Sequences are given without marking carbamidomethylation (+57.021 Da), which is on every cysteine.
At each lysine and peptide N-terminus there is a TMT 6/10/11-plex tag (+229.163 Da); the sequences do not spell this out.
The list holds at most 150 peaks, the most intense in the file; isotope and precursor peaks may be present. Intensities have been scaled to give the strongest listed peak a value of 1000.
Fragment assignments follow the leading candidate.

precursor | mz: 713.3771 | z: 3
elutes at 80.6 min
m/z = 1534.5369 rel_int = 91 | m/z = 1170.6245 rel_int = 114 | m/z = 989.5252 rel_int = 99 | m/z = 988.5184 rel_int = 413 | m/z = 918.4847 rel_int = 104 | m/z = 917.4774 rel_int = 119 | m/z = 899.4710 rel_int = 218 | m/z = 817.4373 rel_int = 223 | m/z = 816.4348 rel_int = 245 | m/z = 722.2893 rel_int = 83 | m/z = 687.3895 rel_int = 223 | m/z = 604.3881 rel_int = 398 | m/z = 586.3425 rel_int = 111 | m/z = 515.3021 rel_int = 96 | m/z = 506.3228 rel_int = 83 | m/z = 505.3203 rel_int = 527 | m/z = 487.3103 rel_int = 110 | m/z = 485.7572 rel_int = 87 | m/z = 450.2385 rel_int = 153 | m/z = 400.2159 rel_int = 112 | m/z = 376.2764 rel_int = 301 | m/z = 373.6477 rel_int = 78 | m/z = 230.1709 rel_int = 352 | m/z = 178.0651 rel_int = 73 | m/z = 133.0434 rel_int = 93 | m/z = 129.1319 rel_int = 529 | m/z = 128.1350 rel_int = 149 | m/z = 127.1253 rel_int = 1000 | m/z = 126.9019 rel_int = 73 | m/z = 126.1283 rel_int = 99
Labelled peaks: 127.1253 (reporter); 129.1319 (reporter); 505.3203 (y2); 988.5184 (b8); 604.3881 (y3); 230.1709 (intact tag); 376.2764 (y1); 816.4348 (b6); 817.4373 (b6+i); 687.3895 (b5); 899.4710 (b7-H2O); 128.1350 (reporter); 917.4774 (b7); 586.3425 (b4); 487.3103 (a3); 918.4847 (b7+i); 126.1283 (reporter); 989.5252 (b8+i); 515.3021 (b3); 133.0434 (immonium C(cam)); 506.3228 (y2+i)
Match: VGEATETALCCLVEK (confidence 0.99)
Molecular formula: C85[13C]8H158N20[15N]2O30S2
Precursor mass error: -3.3 ppm
Neutral mass: 2137.109 Da

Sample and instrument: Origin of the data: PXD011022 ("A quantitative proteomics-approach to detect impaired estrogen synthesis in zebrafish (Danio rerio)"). Derived from Danio rerio. Conditions of this sample: material: testis; time: 21 days exposure. The protease here was trypsin. The mass spectrometer used for acquisition was Q Exactive.